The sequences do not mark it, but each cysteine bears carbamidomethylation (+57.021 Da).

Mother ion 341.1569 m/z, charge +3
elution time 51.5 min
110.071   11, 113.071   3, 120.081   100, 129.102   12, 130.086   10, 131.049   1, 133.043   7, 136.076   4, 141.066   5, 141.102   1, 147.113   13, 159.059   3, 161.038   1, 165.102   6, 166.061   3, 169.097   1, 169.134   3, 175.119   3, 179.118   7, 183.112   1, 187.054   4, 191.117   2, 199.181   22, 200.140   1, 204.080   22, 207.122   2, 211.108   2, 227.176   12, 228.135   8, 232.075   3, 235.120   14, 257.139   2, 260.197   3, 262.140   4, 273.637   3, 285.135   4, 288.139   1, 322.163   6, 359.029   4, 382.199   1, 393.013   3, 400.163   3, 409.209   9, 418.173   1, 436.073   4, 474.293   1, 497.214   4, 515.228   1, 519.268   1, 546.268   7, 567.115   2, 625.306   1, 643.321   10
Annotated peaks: 110.071 H immonium, 120.081 F immonium, 129.102 y1-H2O, 130.086 y1-NH3, 133.043 C(cam) immonium, 141.102 int. AP-CO, 147.113 y1, 169.097 int. AP, 204.080 int. CA-CO, 232.075 int. CA, 235.120 int. PH, 257.139 int. HF-CO, 262.140 y2, 273.637 y4++, 285.135 int. HF, 322.163 y5++, 400.163 int. HFD, 409.209 y3, 497.214 int. PHFD, 546.268 y4, 625.306 y5-H2O, 643.321 y5
Possible sequences:
* FCAPHFDK (confidence 99%)
Modified residues: only the fixed ones
Elemental formula: C47H64N12O12S
Intensity explained: 68%
Bonds covered: 5 of 7
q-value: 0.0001
Neutral mass: 1020.449 Da
Residues whose order the peaks leave open: F1-A3

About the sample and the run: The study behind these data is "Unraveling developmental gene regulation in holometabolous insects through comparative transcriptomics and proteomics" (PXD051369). Species: Bombyx mori. Recorded for this sample: material: whole animal; time: egg, freshly laid (white); stage: egg. The peptides result from digestion with trypsin. Fragmentation by HCD; spectra measured on Orbitrap Exploris 480.